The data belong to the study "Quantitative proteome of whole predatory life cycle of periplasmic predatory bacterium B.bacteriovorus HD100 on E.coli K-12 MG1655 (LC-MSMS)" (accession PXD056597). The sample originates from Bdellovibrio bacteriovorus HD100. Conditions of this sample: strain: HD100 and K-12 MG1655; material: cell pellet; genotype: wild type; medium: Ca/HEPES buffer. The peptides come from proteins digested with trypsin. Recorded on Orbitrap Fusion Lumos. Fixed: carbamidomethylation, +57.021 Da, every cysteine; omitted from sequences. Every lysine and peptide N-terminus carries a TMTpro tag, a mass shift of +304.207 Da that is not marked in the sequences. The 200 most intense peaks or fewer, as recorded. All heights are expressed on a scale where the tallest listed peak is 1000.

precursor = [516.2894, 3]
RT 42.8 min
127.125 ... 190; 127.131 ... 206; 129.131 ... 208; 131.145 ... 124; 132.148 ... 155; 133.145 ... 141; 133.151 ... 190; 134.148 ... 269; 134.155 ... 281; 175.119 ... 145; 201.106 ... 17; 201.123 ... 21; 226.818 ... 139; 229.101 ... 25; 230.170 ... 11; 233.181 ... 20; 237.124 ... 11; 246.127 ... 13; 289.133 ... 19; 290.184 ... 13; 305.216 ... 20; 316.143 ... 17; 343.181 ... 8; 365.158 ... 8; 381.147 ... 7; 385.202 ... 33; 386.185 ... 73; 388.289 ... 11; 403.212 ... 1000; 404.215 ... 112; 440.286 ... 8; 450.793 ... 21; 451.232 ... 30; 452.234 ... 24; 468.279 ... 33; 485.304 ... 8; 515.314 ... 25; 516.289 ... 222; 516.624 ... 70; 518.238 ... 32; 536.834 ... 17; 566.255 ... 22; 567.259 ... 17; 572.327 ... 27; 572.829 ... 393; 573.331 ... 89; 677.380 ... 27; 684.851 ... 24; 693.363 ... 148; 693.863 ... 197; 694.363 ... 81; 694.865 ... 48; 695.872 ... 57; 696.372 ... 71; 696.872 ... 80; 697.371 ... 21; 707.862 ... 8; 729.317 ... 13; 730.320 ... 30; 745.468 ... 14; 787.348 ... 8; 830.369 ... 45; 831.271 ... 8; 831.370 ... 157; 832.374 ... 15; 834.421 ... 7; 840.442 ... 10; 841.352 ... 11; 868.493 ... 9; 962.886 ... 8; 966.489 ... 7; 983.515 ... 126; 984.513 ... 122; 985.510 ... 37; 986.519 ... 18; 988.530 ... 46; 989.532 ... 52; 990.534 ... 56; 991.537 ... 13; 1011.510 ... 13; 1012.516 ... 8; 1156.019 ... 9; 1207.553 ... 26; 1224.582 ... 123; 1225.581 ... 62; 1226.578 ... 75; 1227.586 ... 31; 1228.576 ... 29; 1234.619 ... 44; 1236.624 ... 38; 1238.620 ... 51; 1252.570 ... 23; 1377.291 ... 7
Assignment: YKEDPMR, 95%
Formula: C56[13C]14H113N13[15N]4O19S; Monoisotopic mass: 1545.8470 Da; Cleavages seen: 5 of 6; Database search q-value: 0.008; Source protein: Membrane protein insertase YidC (yidC, Q6MGL3); Residues: 395-401; Organism: Bdellovibrio bacteriovorus
Peaks accounted for: reporter = 127.125 | reporter = 127.131 | reporter = 129.131 | reporter = 131.145 | reporter = 132.148 | reporter = 133.145 | reporter = 133.151 | reporter = 134.148 | reporter = 134.155 | y1 = 175.119 | internal PM-CO = 201.106 | internal PM = 229.101 | y2-NH3 = 289.133 | intact tag = 305.216 | y3-H2O = 385.202 | y3-NH3 = 386.185 | y3 = 403.212 | y3 isotope = 404.215 | a1 = 440.286 | b2++ = 450.793 | b1 = 468.279 | p+++ = 516.289 | p+++ isotope = 516.624 | y4 = 518.238 | b4++ = 572.829 | b4++ isotope = 573.331 | internal KED = 677.380